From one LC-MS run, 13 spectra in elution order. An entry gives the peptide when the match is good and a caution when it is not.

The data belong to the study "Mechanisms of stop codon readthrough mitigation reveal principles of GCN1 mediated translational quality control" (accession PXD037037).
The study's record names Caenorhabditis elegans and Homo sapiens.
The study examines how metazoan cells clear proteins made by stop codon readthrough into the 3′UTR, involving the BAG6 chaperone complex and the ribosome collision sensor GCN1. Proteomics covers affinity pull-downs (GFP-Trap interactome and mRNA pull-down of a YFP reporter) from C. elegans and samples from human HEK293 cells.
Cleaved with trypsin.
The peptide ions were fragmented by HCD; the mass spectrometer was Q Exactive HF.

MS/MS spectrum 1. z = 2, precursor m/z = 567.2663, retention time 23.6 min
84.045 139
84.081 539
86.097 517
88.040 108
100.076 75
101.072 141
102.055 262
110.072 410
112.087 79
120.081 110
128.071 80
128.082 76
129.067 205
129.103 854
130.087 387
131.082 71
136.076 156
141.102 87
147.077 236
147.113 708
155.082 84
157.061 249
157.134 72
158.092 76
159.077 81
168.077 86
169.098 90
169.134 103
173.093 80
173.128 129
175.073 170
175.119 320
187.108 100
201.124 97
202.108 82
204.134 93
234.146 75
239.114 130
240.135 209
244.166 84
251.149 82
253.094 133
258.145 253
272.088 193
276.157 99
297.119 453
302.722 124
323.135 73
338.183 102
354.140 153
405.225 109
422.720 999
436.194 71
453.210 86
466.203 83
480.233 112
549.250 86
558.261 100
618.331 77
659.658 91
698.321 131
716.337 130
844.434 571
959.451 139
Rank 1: SSDPERWEK
Chance of being right: 99%
PTMs: none
Molecular formula: C48H72N14O18
Theoretical neutral mass: 1132.5149 Da
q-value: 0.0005
Organism: Caenorhabditis elegans
Ion assignments:
ion	m/z
y1	147.113
y2	276.157
y4	618.331
y6	844.434
y6(2+)	422.720
y7	959.451
y7(2+)	480.233
b2	175.073
y1-H2O	129.103
y1-NH3	130.087
y2-H2O	258.145
b2-H2O	157.061
b3-H2O	272.088
a2	147.077
precursor-H2O(2+)	558.261
imm E-H2O	84.045
imm K-NH3	84.081
imm D	88.040
imm E	102.055
imm R-NH3	112.087

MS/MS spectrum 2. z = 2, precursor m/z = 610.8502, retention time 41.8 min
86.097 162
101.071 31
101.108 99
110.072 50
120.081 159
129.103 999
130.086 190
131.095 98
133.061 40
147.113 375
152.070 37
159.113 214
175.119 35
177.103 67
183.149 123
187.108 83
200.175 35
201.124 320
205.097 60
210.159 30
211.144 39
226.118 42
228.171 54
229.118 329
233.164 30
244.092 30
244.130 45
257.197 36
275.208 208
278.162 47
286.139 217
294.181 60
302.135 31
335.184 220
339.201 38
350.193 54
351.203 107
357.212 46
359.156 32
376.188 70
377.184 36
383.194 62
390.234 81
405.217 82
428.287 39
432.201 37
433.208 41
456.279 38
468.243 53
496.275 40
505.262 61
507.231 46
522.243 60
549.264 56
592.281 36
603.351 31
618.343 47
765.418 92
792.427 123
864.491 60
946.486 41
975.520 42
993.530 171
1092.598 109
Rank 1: KVEVFIDDKK
Chance of being right: 99%
PTMs: none
Molecular formula: C56H93N13O17
Theoretical neutral mass: 1219.6812 Da
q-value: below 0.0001
Organism: Caenorhabditis elegans
Ion assignments:
ion	m/z
y1	147.113
y2	275.208
y3	390.234
y4	505.262
y5	618.343
y6	765.418
y7	864.491
y8	993.530
y9	1092.598
b2	228.171
b3	357.212
b4	456.279
b5	603.351
b8	946.486
y1-H2O	129.103
y1-NH3	130.086
y2-H2O	257.197
y8-H2O	975.520
b2-H2O	210.159
b2-NH3	211.144
b3-H2O	339.201
a1	101.108
a2	200.175
a4	428.287
internal DDK	359.156
internal EVF	376.188
imm L/I	86.097
imm F	120.081

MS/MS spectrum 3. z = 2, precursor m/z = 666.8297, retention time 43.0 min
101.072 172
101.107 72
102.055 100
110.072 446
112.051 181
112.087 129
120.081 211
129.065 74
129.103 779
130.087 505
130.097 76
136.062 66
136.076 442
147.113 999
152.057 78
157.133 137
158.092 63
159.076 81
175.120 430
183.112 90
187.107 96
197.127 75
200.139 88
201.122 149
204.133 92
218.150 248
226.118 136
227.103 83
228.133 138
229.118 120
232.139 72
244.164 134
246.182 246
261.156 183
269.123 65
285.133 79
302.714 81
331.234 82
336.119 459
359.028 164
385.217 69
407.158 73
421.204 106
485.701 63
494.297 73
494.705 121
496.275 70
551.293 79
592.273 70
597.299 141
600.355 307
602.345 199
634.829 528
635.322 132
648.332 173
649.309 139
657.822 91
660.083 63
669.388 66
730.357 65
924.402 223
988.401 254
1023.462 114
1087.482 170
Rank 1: ERVPDM[Oxidation]EDVVK
Chance of being right: 99%
PTMs: oxidation on M6
Molecular formula: C55H93N15O21S
Theoretical neutral mass: 1331.6391 Da
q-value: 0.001
Ion assignments:
ion	m/z
y1	147.113
y2	246.182
b3	385.217
b5	597.299
b8	988.401
b8(2+)	494.705
b9	1087.482
y1-H2O	129.103
y1-NH3	130.087
b2-NH3	269.123
b8-CH4SO	924.402
b8-H2O(2+)	485.701
a1	102.055
precursor-CH4SO(2+)	634.829
precursor-H2O(2+)	657.822
imm K	101.107
imm R-NH3	112.087

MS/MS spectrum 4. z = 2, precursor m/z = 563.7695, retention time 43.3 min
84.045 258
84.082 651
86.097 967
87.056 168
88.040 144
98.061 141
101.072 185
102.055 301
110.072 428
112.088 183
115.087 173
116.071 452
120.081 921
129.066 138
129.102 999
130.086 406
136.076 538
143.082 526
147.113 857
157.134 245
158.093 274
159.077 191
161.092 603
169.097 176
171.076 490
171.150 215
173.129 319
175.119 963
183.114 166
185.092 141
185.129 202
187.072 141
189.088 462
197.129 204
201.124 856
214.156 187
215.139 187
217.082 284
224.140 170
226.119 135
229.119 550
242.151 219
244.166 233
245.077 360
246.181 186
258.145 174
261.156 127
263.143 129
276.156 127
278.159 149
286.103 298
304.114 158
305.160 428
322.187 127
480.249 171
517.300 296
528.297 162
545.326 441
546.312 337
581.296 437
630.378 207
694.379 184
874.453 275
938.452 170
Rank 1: STDELTSM[Oxidation]VK
Chance of being right: 99%
PTMs: oxidation on M8
Molecular formula: C45H79N11O20S
Theoretical neutral mass: 1125.5224 Da
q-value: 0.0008
Organism: Caenorhabditis elegans
Ion assignments:
ion	m/z
y1	147.113
y2	246.181
y4	480.249
y5	581.296
y6	694.379
y8	938.452
b2	189.088
b3	304.114
y1-H2O	129.102
y1-NH3	130.086
y5-CH4SO	517.300
y6-CH4SO	630.378
y8-CH4SO	874.453
b2-H2O	171.076
b3-H2O	286.103
a2	161.092
imm E-H2O	84.045
imm K-NH3	84.082
imm L/I	86.097
imm D	88.040
imm E	102.055

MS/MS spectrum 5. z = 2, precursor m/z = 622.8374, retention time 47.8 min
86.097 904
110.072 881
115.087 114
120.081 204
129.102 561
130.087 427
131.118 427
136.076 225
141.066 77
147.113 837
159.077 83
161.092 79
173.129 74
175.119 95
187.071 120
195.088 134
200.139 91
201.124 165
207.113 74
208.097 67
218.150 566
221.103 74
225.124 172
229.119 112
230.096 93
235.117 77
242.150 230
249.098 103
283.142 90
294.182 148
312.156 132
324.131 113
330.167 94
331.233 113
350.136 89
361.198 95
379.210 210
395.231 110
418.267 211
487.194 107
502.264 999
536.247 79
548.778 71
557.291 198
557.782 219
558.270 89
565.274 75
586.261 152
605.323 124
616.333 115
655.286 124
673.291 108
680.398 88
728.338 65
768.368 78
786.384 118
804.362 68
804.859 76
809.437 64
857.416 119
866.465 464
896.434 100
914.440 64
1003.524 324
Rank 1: LQHGEYVSLAK
Chance of being right: 99%
PTMs: none
Molecular formula: C56H89N15O17
Theoretical neutral mass: 1243.6561 Da
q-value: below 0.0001
Organism: Caenorhabditis elegans
Ion assignments:
ion	m/z
y1	147.113
y2	218.150
y3	331.233
y4	418.267
y6	680.398
y7	809.437
y8	866.465
y9	1003.524
y9(2+)	502.264
b2	242.150
b3	379.210
b5	565.274
b5(2+)	283.142
b6	728.338
b8	914.440
y1-H2O	129.102
y1-NH3	130.087
y2-H2O	200.139
y2-NH3	201.124
y10-H2O(2+)	557.291
y10-NH3(2+)	557.782
b2-NH3	225.124
b3-H2O	361.198
b8-H2O	896.434
internal GE-CO	159.077
internal GE	187.071
internal HG	195.088
internal HGE	324.131
internal GEY	350.136
internal HGEY	487.194
imm L/I	86.097
imm H	110.072
imm Y	136.076

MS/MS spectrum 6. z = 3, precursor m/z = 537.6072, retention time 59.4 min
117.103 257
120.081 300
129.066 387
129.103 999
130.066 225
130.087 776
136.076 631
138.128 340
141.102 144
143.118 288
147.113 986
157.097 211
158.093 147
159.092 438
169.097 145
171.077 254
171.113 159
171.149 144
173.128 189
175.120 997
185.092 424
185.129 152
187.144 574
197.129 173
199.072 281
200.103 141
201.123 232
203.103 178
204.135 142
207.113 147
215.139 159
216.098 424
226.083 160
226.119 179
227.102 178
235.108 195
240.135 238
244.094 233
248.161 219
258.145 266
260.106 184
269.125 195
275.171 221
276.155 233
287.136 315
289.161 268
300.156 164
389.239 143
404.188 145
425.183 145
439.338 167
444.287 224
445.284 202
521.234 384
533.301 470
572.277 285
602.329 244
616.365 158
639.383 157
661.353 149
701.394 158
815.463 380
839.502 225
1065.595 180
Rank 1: TNENSPETVHLIEK
Chance of being right: 99%
PTMs: none
Molecular formula: C68H111N19O26
Theoretical neutral mass: 1609.7948 Da
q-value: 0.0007
Organism: Caenorhabditis elegans
Ion assignments:
ion	m/z
y1	147.113
y2	276.155
y3	389.239
y5	639.383
y7	839.502
y9	1065.595
y9(2+)	533.301
b2	216.098
y1-H2O	129.103
y1-NH3	130.087
y2-H2O	258.145
y2-NH3(2+)	130.066
b2-NH3	199.072

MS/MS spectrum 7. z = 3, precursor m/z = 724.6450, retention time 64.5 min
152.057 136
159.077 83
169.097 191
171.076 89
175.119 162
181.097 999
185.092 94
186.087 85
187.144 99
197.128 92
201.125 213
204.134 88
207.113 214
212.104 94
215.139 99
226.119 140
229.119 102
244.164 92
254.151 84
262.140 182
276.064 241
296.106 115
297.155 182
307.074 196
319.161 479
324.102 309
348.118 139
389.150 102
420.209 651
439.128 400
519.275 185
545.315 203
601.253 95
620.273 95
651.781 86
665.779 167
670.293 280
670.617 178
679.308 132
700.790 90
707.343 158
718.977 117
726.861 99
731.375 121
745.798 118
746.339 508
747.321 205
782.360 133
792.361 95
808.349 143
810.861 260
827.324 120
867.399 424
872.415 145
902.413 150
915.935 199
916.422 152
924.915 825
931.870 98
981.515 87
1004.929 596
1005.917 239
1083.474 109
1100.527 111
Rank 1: YC[Carbamidomethyl]DLEHRDFQEC[Carbamidomethyl]VTGDK
Chance of being right: 99%
PTMs: carbamidomethylation on C2 and carbamidomethylation on C12
Molecular formula: C90H134N26O33S2
Theoretical neutral mass: 2170.9048 Da
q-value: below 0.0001
Organism: Caenorhabditis elegans
Ion assignments:
ion	m/z
y2	262.140
y3	319.161
y4	420.209
y5	519.275
y6	679.308
y7	808.349
y9	1083.474
y12(2+)	746.339
y13(2+)	810.861
y14(2+)	867.399
y15(2+)	924.915
y16(2+)	1004.929
y16(3+)	670.293
b2	324.102
b3	439.128
b12(2+)	827.324
a2	296.106
internal TG	159.077
internal VT	201.125
internal DL	229.119
internal C[Carbamidomethyl]D	276.064
internal C[Carbamidomethyl]DL	389.150

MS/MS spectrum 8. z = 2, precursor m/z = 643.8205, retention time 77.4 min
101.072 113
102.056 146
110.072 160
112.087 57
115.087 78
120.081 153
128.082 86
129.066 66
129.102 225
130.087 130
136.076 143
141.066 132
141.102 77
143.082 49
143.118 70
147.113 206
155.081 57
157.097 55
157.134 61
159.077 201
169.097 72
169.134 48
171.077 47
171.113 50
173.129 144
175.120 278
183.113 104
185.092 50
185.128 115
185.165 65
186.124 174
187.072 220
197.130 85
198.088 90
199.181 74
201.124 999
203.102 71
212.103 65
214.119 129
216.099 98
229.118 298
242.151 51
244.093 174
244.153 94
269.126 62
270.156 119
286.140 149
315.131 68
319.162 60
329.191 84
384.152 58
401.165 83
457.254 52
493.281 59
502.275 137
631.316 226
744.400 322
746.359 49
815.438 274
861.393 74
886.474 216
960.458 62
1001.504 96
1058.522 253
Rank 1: DLGDAALENNVR
Chance of being right: 99%
PTMs: none
Molecular formula: C52H87N17O21
Theoretical neutral mass: 1285.6262 Da
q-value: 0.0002
Organism: Caenorhabditis elegans
Ion assignments:
ion	m/z
y1	175.120
y4	502.275
y5	631.316
y6	744.400
y7	815.438
y8	886.474
y9	1001.504
y10	1058.522
b2	229.118
b3	286.140
b4	401.165
a2	201.124
internal GDA	244.093
internal GDAA	315.131
imm E	102.056
imm R-NH3	112.087

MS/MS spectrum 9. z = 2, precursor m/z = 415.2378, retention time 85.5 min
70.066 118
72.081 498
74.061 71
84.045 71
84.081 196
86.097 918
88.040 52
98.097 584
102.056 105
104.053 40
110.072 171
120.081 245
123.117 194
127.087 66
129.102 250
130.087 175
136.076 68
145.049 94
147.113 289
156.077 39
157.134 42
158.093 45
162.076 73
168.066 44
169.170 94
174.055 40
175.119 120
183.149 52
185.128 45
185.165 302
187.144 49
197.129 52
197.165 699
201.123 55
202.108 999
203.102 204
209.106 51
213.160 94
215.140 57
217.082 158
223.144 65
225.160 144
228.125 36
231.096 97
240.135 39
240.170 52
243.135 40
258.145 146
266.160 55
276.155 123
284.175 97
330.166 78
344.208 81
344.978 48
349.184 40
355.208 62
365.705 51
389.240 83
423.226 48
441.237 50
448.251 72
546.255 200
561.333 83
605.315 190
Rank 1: ELPTLEK
Chance of being right: 55%
Ion assignments:
ion	m/z
y1	147.113
y2	276.155
y3	389.240
b2	243.135
b4	441.237
y1-H2O	129.102
y1-NH3	130.087
y2-H2O	258.145
b4-H2O	423.226
a1	102.056
a2	215.140
imm P	70.066
imm T	74.061
imm E-H2O	84.045
imm K-NH3	84.081
imm L/I	86.097

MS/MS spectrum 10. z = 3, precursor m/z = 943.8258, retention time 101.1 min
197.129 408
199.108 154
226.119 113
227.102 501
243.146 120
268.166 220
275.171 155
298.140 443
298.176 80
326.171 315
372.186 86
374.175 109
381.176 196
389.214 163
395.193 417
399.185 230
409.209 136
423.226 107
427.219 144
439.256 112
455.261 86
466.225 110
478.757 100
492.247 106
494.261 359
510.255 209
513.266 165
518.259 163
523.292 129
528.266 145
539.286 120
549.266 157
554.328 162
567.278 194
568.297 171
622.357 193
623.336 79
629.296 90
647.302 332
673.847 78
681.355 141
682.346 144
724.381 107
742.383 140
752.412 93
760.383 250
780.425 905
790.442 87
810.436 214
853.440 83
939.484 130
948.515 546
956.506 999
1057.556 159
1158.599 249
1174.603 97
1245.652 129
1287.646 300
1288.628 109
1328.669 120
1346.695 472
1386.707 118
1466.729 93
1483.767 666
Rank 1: SAKPEPAVPAPEATPVETTPVIEENKQ
Chance of being right: 99%
PTMs: none
Molecular formula: C124H201N31O44
Theoretical neutral mass: 2828.4444 Da
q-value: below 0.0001
Organism: Caenorhabditis elegans
Ion assignments:
ion	m/z
y2	275.171
y3	389.214
y4	518.259
y5	647.302
y6	760.383
y8	956.506
y8(2+)	478.757
y9	1057.556
y10	1158.599
y11	1287.646
y12	1386.707
y13	1483.767
y13(2+)	742.383
b5	513.266
b7	681.355
b8	780.425
b10	948.515
b11(2+)	523.292
b12	1174.603
b13	1245.652
b13(2+)	623.336
b14	1346.695
b14(2+)	673.847
y3-NH3	372.186
y5-H2O	629.296
y8-NH3	939.484
y13-NH3	1466.729
b14-H2O	1328.669
internal VP	197.129
internal TP	199.108
internal PE	227.102
internal NK	243.146
internal PAV	268.166
internal EPA	298.140
internal TPV	298.176
internal PVE	326.171
internal PEPA	395.193
internal PEAT	399.185
internal TPVE	427.219
internal PVIE	439.256
internal PEPAV	494.261
internal PVETT	528.266
internal PAPEAT	567.278
internal PVIEE	568.297

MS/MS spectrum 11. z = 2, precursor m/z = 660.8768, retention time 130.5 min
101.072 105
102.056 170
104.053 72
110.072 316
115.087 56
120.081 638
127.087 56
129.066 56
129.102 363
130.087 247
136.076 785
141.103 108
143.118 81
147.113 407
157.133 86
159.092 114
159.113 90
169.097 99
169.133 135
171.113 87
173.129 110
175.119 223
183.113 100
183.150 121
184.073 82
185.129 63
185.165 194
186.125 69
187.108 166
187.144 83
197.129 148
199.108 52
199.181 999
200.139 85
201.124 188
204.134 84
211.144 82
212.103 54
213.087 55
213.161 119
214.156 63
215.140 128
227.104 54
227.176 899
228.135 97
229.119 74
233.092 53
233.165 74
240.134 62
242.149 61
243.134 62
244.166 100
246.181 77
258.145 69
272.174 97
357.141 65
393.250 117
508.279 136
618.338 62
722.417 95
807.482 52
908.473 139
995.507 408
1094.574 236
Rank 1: LLVSGETIDFVK
Chance of being right: 99%
PTMs: none
Molecular formula: C61H101N13O19
Theoretical neutral mass: 1319.7337 Da
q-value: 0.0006
Organism: Caenorhabditis elegans
Ion assignments:
ion	m/z
y1	147.113
y2	246.181
y3	393.250
y4	508.279
y6	722.417
y8	908.473
y9	995.507
y10	1094.574
b2	227.176
y1-H2O	129.102
y1-NH3	130.087
a2	199.181
internal VS-CO	159.113
internal VS-H2O	169.097
internal LV-CO	185.165
internal VS	187.108
internal TI-CO	187.144
internal TI-H2O	197.129
internal ID-CO	201.124
internal LV	213.161
internal TI	215.140
internal ID	229.119
imm E	102.056
imm F	120.081

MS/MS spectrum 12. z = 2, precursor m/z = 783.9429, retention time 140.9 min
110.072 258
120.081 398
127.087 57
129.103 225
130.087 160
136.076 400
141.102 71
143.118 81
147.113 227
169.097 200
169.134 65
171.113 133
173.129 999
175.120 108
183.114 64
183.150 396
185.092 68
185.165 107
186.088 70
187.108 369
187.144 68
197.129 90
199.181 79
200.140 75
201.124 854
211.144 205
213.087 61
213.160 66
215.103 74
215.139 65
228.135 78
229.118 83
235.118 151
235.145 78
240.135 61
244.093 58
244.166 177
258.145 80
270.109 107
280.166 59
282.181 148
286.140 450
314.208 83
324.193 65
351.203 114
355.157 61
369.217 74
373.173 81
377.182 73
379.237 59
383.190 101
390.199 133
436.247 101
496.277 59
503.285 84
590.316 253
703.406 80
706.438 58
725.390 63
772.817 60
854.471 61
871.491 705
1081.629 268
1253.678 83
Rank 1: SIIGDPIPAISLNEK
Chance of being right: 99%
PTMs: none
Molecular formula: C70H119N17O23
Theoretical neutral mass: 1565.8665 Da
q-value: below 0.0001
Organism: Caenorhabditis elegans
Ion assignments:
ion	m/z
y1	147.113
y3	390.199
y4	503.285
y5	590.316
y6	703.406
y8	871.491
y8(2+)	436.247
y10	1081.629
y12	1253.678
b2	201.124
b3	314.208
y1-H2O	129.103
y1-NH3	130.087
y2-H2O	258.145
y3-NH3	373.173
y8-NH3	854.471
b2-H2O	183.114
a2	173.129
internal PA-CO	141.102
internal IG-CO	143.118
internal PA	169.097
internal IG	171.113
internal PI-CO	183.150
internal DP-CO	185.092
internal LN-CO	200.140
internal PI	211.144
internal DP	213.087
internal LN	228.135
internal NE	244.093
internal GDP	270.109
internal IPA	282.181
internal IGD	286.140
internal PAIS	369.217
internal PIPA	379.237

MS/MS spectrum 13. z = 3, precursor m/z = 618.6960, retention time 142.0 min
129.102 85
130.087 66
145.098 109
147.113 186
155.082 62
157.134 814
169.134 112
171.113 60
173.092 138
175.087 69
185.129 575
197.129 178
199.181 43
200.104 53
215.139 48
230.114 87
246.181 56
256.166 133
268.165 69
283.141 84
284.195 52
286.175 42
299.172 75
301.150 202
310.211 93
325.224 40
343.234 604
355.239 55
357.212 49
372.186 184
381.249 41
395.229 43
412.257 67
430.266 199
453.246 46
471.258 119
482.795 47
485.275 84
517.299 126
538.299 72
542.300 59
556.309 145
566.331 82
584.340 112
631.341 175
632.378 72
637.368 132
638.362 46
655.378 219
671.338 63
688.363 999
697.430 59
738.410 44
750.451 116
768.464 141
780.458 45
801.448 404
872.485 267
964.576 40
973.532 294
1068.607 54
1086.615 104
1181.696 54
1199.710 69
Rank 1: ALATQAVLLTALGNSSPVK
Chance of being right: 99%
PTMs: none
Molecular formula: C82H144N22O26
Theoretical neutral mass: 1853.0622 Da
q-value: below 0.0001
Organism: Caenorhabditis elegans
Ion assignments:
ion	m/z
y1	147.113
y2	246.181
y3	343.234
y4	430.266
y5	517.299
y6	631.341
y7	688.363
y8	801.448
y9	872.485
y10	973.532
y11	1086.615
y12	1199.710
b2	185.129
b3	256.166
b4	357.212
b5	485.275
b6	556.309
b7	655.378
b8	768.464
y1-H2O	129.102
y1-NH3	130.087
y3-H2O	325.224
y4-H2O	412.257
y7-NH3	671.338
y11-H2O	1068.607
y12-H2O	1181.696
b6-H2O	538.299
b7-H2O	637.368
b8-H2O	750.451
b10-H2O	964.576
a2	157.134
internal AT-CO	145.098
internal AT-H2O	155.082
internal PV-CO	169.134
internal AV	171.113
internal AT	173.092
internal PV	197.129
internal QA	200.104
internal LT	215.139
internal TQ	230.114
internal LAT-H2O	268.165
internal ATQ-H2O	283.141
internal AVL	284.195
internal LAT	286.175
internal QAV	299.172
internal ATQ	301.150
internal ATQA	372.186